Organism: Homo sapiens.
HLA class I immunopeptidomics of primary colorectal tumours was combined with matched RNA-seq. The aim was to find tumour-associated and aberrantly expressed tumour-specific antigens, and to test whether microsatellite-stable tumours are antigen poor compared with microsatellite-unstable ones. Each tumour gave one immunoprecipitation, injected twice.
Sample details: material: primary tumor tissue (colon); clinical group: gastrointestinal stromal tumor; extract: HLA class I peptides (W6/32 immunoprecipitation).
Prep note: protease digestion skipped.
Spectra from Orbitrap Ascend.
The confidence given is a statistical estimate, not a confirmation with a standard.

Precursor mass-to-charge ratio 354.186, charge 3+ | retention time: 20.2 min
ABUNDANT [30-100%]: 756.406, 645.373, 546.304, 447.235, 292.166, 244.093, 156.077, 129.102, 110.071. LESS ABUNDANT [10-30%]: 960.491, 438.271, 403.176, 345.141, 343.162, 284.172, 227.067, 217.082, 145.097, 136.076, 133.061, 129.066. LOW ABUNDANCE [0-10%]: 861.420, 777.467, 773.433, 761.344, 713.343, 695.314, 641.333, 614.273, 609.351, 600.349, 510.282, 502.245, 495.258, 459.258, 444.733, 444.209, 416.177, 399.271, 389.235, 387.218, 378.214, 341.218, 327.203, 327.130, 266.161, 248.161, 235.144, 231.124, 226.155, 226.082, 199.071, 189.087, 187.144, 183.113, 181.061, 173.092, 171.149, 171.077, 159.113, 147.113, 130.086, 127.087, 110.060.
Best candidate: ATDQVVYKH [0.99]
PTMs: none
Calculated mass: 1059.5349 Da
Intensity explained: 62%
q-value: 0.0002
Species: Homo sapiens
Neutral mass: 1059.536 Da
Matched peaks: y1 at 156.077; y2 at 284.172; y3 at 447.235; y4 at 546.304; y5 at 645.373; y6 at 773.433; y6(2+) at 387.218; y7(2+) at 444.733; y8(2+) at 495.258; b2 at 173.092; b4 at 416.177; y2-18 at 266.161; y6-17 at 756.406; a2 at 145.097; internal TD-28 at 189.087; internal TD-18 at 199.071; internal TD at 217.082; internal DQ at 244.093; internal YK at 292.166; internal TDQ-18 at 327.130; internal QVV at 327.203; internal DQV at 343.162; internal TDQ at 345.141; internal TDQV at 444.209; imm. H at 110.071; imm. Y at 136.076